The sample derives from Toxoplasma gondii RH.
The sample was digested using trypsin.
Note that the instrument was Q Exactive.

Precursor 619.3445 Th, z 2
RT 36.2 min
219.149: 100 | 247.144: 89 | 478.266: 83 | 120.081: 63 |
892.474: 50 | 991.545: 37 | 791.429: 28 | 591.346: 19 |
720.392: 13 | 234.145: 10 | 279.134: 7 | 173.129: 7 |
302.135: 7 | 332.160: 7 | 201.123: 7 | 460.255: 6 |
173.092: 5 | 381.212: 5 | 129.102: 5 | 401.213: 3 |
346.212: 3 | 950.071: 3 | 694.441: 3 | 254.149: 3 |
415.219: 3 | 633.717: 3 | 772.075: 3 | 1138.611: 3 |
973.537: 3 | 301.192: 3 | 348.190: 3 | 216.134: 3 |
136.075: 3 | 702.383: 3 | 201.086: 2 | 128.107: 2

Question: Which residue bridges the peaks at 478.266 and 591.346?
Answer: Between the peaks lies a gap of 113.080, matching leucine or isoleucine (L/I), for which the residue mass is 113.084.

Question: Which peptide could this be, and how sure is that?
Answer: VFVTAELPFSK
Assignment confidence: almost certain

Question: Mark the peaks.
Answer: 234.145 (y2), 381.212 (y3), 478.266 (y4), 591.346 (y5), 720.392 (y6), 791.429 (y7), 892.474 (y8), 991.545 (y9), 1138.611 (y10), 247.144 (b2), 346.212 (b3), 129.102 (y1-H2O), 216.134 (y2-H2O), 460.255 (y4-H2O), 702.383 (y6-H2O), 973.537 (y9-H2O), 219.149 (a2), 173.092 (internal-TA), 173.129 (internal-VT-CO), 201.086 (internal-AE), 201.123 (internal-VT), 302.135 (internal-TAE), 332.160 (internal-PFS), 348.190 (internal-FVT), 415.219 (internal-TAEL), 120.081 (imm(F))

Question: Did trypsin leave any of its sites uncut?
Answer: There are none.

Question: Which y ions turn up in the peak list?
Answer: y2, y3, y4, y5, y6, y7, y8, y9 and y10.